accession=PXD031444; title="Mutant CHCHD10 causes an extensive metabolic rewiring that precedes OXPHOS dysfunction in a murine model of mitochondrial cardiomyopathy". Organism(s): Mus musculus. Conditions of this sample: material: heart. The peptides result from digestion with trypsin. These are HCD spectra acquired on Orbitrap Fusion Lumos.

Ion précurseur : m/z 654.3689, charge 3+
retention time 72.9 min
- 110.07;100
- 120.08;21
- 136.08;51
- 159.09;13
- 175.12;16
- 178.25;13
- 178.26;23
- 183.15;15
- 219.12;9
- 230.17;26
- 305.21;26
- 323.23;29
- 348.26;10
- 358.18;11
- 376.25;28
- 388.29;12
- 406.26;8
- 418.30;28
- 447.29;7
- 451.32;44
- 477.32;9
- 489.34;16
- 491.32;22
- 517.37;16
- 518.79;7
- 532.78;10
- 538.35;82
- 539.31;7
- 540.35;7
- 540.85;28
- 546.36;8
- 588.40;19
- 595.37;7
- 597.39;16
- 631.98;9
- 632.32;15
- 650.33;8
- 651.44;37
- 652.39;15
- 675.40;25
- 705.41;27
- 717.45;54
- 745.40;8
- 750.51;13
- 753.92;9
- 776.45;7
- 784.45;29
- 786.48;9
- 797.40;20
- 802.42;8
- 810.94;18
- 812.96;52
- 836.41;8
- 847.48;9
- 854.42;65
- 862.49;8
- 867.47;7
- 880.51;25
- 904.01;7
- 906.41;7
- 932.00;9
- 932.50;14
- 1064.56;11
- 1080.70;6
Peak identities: y1 +K(+304.21) = 451.32, y2 +S = 538.35, y3 +I = 651.44, y4 +V = 750.51, b3 +(+304.21)-EES = 650.33, b4 +F = 797.40, b5 +G = 854.42, b7 +PI = 1064.56, y5-NH3 = 880.51, b3-H2O = 632.32, b5-H2O = 836.41, a1 = 406.26, internal-PIM(+15.99) = 358.18, imm F = 120.08, whole tag = 305.21
First choice: (+304.21)-EESFGPIM(+15.99)VISK(+304.21)
Estimated confidence: almost certain
Molecular formula: C76[13C]14H147N15[15N]4O26S; Calculated mass: 1960.0836 Da; Matched intensity: 31%; Cleavages seen: 8 of 11; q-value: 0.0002; Protein: Mitochondrial 10-formyltetrahydrofolate dehydrogenase (Aldh1l2, Q8K009); Residues: 824-835; Protein's organism: Mus musculus; Stretches of unproven order: E1-S3, P6-I7